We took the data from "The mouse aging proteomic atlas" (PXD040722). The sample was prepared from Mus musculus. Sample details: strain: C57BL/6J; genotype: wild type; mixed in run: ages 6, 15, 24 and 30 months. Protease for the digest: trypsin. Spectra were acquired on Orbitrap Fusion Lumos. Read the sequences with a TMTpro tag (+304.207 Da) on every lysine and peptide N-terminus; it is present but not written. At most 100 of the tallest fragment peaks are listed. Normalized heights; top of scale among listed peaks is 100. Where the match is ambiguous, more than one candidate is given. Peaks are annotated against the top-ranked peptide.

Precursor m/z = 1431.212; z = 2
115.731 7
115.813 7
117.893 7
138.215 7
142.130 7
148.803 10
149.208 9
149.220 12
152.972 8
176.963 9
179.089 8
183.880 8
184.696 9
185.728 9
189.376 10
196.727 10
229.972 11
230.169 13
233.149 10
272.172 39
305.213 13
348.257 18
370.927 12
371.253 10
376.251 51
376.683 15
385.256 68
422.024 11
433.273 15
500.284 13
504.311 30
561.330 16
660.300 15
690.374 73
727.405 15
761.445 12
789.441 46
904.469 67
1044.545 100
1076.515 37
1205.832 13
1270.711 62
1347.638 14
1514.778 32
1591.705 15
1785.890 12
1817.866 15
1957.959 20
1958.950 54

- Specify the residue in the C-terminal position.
  Arginine, i.e. R.

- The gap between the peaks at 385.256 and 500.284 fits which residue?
  The step is 115.028; aspartate (D) has residue mass 115.027 and matches it.

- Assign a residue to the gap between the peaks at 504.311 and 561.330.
  That is a gap of 57.019, so it matches glycine (G) (residue mass 57.021).

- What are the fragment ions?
  272.172 y2
305.213 intact tag
348.257 a1
376.251 b1
385.256 y3
433.273 b2
500.284 y4
504.311 b3
561.330 b4
660.300 int. PGYLND
690.374 b5
727.405 y6
761.445 a6
789.441 b6
904.469 b7
1044.545 y9
1076.515 b9
1270.711 y11
1347.638 b12
1514.778 y13
1591.705 b14
1785.890 y16
1817.866 b16
1957.959 y18

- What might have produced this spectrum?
  AGAGEVN(deam)GDVGDEDLLPGYLNDIPR
Match confidence: very high

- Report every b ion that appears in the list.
  b1, b2, b3, b4, b5, b6, b7, b9, b12, b14 and b16.

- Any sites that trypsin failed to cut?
  Count: 0.

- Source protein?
  Kelch-like protein 41 (Klhl41, A2AUC9), residues 273 to 297.

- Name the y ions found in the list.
  y2, y3, y4, y6, y9, y11, y13, y16 and y18.